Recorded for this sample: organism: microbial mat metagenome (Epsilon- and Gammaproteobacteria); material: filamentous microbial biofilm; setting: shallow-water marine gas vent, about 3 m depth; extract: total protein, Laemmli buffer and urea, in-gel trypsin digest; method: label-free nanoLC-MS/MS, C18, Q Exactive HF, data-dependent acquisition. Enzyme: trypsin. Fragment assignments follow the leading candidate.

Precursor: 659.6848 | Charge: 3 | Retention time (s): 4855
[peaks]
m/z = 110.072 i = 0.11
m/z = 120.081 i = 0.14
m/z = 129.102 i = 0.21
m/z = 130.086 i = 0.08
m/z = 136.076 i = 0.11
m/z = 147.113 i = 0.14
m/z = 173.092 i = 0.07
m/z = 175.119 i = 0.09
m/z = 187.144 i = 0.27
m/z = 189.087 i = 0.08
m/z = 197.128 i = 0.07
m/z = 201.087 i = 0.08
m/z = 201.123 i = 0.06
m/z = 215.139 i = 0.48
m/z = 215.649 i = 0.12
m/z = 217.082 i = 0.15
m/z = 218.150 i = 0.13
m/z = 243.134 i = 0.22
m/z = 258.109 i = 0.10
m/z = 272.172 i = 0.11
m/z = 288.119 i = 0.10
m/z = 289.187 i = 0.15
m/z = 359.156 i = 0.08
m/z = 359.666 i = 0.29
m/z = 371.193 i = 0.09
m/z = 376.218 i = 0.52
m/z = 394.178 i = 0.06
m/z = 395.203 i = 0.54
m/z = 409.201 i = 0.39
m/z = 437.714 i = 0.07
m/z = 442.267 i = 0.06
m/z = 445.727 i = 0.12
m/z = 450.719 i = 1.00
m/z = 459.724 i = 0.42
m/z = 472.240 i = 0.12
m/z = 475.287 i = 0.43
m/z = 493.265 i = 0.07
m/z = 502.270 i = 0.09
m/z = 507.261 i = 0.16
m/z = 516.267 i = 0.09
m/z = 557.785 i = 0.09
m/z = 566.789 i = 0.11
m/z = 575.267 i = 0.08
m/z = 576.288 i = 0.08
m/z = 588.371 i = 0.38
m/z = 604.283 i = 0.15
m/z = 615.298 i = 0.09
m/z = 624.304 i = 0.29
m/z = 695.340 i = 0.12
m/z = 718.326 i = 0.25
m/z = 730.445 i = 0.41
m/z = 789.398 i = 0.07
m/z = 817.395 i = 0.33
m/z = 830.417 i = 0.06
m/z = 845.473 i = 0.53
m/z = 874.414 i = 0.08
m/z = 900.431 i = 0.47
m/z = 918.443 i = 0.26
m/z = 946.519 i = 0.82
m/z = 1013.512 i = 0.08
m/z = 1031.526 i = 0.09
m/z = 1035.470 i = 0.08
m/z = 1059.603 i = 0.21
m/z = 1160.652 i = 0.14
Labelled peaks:
ion	m/z
y1 +K	147.113
y2 +A	218.150
y3 +A	289.187
y4 +S	376.218
y5 +V	475.287
y6 +L	588.371
y8 +AA	730.445
y9 +D	845.473
y10 +T	946.519
y11 +I	1059.603
y12 +T	1160.652
b2 +LE	243.134
b5 +SHH	604.283
b6 +N	718.326
b6(2+)	359.666
b7 +V	817.395
b7(2+)	409.201
b8 +T	918.443
b8(2+)	459.724
b9 +I	1031.526
b9(2+)	516.267
b10(2+) +T	566.789
b11(2+) +D	624.304
b13(2+) +AA	695.340
y1-H2O	129.102
y1-NH3	130.086
y2-NH3	201.123
b8-H2O	900.431
b8-H2O(2+)	450.719
b9-H2O	1013.512
b9-H2O(2+)	507.261
b10-H2O(2+)	557.785
b11-H2O(2+)	615.298
a2	215.139
a5	576.288
a7	789.398
int. ES-CO	189.087
int. ES	217.082
int. DAA	258.109
int. TDA	288.119
int. TDAA	359.156
int. DAAL	371.193
immonium H	110.072
Top candidate: LESHHNVTITDAALVSAAK [99%]
Elemental formula: C85H141N25O29
Monoisotopic mass: 1976.0327 Da
Explained intensity: 81%
Backbone bonds with an ion: 14 of 18
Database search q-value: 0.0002
Residues whose order the peaks leave open: L1-E2, S3-H5